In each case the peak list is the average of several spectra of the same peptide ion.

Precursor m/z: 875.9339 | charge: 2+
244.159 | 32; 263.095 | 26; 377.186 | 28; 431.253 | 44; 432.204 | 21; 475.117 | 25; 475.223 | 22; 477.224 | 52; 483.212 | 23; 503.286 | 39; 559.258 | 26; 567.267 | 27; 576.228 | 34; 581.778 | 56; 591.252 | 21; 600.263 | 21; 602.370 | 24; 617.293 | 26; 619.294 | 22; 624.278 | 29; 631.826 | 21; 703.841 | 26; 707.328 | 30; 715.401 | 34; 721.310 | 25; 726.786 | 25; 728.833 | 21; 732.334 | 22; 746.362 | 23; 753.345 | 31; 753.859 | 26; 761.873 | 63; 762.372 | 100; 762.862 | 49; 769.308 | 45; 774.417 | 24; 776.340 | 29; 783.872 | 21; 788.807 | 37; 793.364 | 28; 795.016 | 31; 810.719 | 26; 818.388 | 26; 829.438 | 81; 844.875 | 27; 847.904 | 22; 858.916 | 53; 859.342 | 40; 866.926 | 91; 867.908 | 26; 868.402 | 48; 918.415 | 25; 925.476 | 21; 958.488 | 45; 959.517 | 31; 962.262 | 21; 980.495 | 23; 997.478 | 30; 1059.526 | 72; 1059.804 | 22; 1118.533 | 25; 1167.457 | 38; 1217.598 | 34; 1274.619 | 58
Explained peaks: 431.253 y4, 477.224 b4, 715.401 y7, 753.345 y14-17^2, 753.859 y14-17^2 M+1, 761.873 y14^2, 762.372 y14^2 M+1, 762.862 y14^2 M+2, 776.340 b7-17, 793.364 b7, 829.438 y8, 866.926 p-18^2, 958.488 y9, 1059.526 y10, 1274.619 y12
Possible sequences:
1) VEFTSQTENNVAGNLK [0.90]
PTMs: none | Molecular formula: C74H119N21O28 | Order not fixed by the main ion series: V1-E2, F3-T4, S5-Q6, N10-A12, G13-K16

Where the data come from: Species sampled: Zea mays. The experiment used CID for fragmentation.